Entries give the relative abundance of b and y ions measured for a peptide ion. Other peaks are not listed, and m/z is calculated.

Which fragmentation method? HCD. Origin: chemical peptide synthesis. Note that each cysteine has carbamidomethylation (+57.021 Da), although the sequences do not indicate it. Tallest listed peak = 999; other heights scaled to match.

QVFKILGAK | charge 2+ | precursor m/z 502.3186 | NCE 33
147.113 300 y1
218.150 100 y2
228.134 130 b2
275.171 340 y3
315.221 40 y6^2+
375.203 40 b3
388.255 390 y4
388.755 200 y7^2+
429.266 30 b8^2+
438.289 40 y8^2+
501.340 370 y5
616.382 30 b5
629.434 290 y6
776.503 999 y7
786.487 20 b7
857.524 30 b8
875.571 80 y8

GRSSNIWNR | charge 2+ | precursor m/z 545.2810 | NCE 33
175.119 829 y1
214.130 280 b2
289.162 210 y2
301.162 60 b3
388.194 30 b4
401.204 50 b7^2+
458.225 190 b8^2+
475.241 569 y3
502.237 350 b5
516.770 50 y8^2+
588.325 340 y4
615.321 849 b6
702.368 260 y5
789.400 390 y6
801.400 420 b7
876.432 999 y7
915.443 450 b8

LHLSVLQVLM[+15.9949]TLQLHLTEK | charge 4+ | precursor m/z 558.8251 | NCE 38
147.113 330 y1
251.150 999 b2
276.155 120 y2
332.213 20 b6^2+
364.234 649 b3
377.203 410 y3
396.242 30 b7^2+
451.266 260 b4
490.287 310 y4
491.290 140 y8^2+
541.814 120 y9^2+
550.335 789 b5
615.332 170 y10^2+
627.346 470 y5
663.419 589 b6
671.874 110 y11^2+
740.430 360 y6
791.477 460 b7
803.473 30 b14^2+
868.489 310 y7
890.546 150 b8
981.573 260 y8
1082.620 280 y9